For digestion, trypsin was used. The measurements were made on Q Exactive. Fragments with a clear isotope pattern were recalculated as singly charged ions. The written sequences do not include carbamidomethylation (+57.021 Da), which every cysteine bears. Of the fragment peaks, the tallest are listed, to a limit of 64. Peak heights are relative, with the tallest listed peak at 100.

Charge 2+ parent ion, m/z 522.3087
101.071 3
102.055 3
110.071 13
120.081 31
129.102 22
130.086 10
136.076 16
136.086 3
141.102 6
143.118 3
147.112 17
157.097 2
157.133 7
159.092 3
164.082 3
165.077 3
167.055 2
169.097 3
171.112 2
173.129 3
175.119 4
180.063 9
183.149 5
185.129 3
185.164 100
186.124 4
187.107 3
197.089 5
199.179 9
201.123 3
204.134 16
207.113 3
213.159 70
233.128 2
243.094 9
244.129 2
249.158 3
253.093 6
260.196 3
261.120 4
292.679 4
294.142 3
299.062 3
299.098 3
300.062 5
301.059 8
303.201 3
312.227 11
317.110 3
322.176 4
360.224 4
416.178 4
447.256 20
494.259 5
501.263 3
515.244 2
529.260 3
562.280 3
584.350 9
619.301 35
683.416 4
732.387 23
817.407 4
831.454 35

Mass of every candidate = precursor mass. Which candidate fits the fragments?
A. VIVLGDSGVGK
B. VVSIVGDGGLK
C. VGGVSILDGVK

Option A. Matching b and y ions: 11 for A, 2 for B and 3 for C.

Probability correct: 0.99
Peak labels: y1-18 (129.10); y1-17 (130.09); internal LG-28 (143.12); y1 (147.11); internal GV (157.10); internal LG (171.11); a2 (185.16); y2-18 (186.12); y2-17 (187.11); y2 (204.13); b2 (213.16); internal SGV (244.13); y3 (303.20); b3 (312.23); internal GDSG (317.11); y4 (360.22); y5 (447.26); y6 (562.28); y7 (619.30); y8 (732.39); y9 (831.45)